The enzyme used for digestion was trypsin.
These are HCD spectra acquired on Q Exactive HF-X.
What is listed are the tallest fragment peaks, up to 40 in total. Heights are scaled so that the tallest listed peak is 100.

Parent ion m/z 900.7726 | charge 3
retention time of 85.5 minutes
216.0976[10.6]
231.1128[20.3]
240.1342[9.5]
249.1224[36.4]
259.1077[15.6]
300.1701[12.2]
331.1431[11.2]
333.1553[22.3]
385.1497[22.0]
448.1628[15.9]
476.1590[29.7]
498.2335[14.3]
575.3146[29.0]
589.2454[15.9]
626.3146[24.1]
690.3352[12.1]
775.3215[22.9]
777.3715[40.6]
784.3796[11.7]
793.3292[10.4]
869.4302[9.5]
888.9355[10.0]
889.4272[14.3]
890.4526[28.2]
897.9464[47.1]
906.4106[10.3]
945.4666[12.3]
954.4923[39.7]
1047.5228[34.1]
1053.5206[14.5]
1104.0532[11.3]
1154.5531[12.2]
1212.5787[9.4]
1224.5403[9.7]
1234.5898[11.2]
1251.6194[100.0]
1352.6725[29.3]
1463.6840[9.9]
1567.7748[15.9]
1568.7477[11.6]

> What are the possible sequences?
#1 EFGC(+57.02)LWLGGLSQTPTYLSDGNKEK (99%)

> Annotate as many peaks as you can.
575.3146  y5
690.3352  y6
777.3715  y7
890.4526  y8
1053.5206  y9
1154.5531  y10
1251.6194  y11
626.3146  y11(2+)
1352.6725  y12
1567.7748  y14
784.3796  y14(2+)
869.4302  y16(2+)
897.9464  y17(2+)
954.4923  y18(2+)
1047.5228  y19(2+)
1104.0532  y20(2+)
1212.5787  y22(2+)
793.3292  b6
906.4106  b7
1234.5898  y11-17
1463.6840  y13-17
888.9355  y17-18(2+)
889.4272  y17-17(2+)
945.4666  y18-18(2+)
259.1077  b2-18
476.1590  b4-18
589.2454  b5-18
775.3215  b6-18
249.1224  a2
216.0976  int(SQ)
300.1701  int(LW)
331.1431  int(GC(+57.02)L)

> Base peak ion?
At m/z 1251.6194 the ion is y11, which denotes the last 11 residues (PTYLSDGNKEK), charge 1+.

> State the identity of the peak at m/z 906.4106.
m/z 906.4106 is due to b7, that is, the first 7 residues (EFGCLWL), charge 1+.